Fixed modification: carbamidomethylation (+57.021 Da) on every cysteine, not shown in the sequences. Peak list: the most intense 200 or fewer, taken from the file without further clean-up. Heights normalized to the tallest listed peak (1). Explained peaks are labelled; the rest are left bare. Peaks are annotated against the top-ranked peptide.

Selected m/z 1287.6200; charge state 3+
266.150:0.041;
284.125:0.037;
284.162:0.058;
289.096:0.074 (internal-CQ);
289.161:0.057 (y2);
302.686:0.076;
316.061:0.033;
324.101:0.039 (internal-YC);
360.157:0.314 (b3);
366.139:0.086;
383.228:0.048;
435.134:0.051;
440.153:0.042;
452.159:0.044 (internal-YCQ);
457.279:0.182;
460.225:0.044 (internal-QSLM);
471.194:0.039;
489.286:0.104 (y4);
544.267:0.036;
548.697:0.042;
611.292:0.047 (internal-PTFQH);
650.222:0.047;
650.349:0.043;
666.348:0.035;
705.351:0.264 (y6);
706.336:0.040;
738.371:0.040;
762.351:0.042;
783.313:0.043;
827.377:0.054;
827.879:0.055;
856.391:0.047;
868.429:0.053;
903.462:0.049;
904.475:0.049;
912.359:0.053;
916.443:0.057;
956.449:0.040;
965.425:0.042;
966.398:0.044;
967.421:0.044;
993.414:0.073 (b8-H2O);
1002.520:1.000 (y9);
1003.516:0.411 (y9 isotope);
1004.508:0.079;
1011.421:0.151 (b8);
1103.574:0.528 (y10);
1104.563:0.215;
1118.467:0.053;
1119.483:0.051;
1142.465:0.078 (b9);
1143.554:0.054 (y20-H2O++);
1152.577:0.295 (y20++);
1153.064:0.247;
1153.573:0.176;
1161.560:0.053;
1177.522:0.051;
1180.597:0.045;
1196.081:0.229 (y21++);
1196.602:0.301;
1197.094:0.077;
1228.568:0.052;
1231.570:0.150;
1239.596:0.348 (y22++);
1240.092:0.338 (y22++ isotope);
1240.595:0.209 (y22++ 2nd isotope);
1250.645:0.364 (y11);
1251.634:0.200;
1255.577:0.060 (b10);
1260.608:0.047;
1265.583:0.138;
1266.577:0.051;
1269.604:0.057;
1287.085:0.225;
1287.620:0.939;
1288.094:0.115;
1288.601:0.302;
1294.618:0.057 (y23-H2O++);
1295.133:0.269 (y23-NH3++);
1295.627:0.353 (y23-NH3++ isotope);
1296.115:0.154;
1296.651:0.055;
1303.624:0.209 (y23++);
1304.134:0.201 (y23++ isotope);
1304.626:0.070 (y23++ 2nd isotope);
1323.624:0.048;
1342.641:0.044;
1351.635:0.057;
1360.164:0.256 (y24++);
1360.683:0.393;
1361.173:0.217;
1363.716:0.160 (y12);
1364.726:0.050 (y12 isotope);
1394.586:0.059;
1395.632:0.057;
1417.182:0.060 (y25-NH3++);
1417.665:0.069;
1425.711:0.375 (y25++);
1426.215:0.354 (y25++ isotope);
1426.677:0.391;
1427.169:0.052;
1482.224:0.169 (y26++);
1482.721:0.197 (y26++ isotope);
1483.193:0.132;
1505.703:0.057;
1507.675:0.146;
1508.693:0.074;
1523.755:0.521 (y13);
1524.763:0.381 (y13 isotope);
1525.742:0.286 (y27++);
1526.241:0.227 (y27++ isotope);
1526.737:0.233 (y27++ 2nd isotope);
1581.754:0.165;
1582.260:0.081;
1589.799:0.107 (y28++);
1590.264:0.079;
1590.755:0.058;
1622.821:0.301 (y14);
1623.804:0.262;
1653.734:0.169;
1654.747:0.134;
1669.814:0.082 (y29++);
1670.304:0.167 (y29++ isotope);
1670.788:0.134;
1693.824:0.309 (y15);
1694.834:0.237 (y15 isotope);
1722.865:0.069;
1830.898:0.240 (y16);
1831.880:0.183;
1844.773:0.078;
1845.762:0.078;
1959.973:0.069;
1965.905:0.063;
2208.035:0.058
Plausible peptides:
#1 VMEYCQSLMLQSSPTFQHAVCLFTPSLSETVNR, probability 99%
Modifications: only the fixed ones
Formula: C167H262N44O53S4
Monoisotopic mass: 3859.8042 Da
Matched intensity: 55%
Observed mass: 3859.838 Da

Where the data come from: Species sampled: Homo sapiens. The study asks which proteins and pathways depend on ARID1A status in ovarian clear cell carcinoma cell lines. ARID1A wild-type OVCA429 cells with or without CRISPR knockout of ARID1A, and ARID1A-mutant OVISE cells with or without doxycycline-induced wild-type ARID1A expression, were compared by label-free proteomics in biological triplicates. Sample details: strain: OVISE; material: cultured cells; genotype: ARID1A mutant with tet-inducible wild-type ARID1A; treatment: vehicle (DMSO); time: 96 h; medium: RPMI 1640 with 10% fetal calf serum. Acquired with HCD fragmentation.